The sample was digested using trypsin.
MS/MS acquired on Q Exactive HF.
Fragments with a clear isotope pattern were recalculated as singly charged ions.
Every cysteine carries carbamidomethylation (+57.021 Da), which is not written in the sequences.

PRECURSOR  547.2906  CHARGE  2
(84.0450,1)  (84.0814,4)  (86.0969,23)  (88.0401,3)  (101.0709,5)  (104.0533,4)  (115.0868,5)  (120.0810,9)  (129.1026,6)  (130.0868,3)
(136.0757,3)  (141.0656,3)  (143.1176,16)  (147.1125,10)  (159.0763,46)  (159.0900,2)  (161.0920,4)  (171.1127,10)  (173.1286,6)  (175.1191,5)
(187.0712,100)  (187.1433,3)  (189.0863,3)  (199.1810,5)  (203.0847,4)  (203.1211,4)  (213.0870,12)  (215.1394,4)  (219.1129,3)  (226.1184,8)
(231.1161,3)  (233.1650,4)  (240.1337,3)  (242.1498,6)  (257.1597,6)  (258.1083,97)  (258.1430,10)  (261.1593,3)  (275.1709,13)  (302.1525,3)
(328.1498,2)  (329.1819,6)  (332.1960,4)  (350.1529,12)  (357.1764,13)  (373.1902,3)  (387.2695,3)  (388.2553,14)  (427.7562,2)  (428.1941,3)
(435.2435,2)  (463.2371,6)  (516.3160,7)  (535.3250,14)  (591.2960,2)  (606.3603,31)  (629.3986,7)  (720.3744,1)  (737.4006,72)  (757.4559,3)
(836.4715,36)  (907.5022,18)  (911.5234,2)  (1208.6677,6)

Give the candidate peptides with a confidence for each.
DAAVMAFLQK (near certain)

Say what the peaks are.
84.0450  imm(Q-NH3)
84.0814  imm(K-NH3)
86.0969  imm(L/I)
88.0401  a1
101.0709  imm(Q)
104.0533  imm(M)
120.0810  imm(F)
129.1026  y1-H2O
130.0868  y1-NH3
143.1176  internal-AV-CO
147.1125  y1
159.0763  a2
171.1127  internal-AV
187.0712  b2
203.0847  internal-MA
203.1211  internal-VM-CO
219.1129  internal-AF
231.1161  internal-VM
233.1650  internal-FL-CO
242.1498  internal-LQ
257.1597  y2-H2O
258.1083  b3
258.1430  y2-NH3
261.1593  internal-FL
275.1709  y2
302.1525  internal-AVM
329.1819  a4
332.1960  internal-AFL
350.1529  internal-MAF
357.1764  b4
373.1902  internal-AAVM
388.2553  y3
463.2371  internal-MAFL
535.3250  y4
606.3603  y5
720.3744  y6-NH3
737.4006  y6
836.4715  y7
907.5022  y8

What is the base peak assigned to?
The ion at m/z 187.0712 is b2, corresponding to the first 2 residues (DA), charge 1+.

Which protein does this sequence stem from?
Trihelix transcription factor DF1 (DF1, Q9C6K3), residues 320 to 329; it is shared, with other genes numbering 2.

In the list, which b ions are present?
b2, b3 and b4.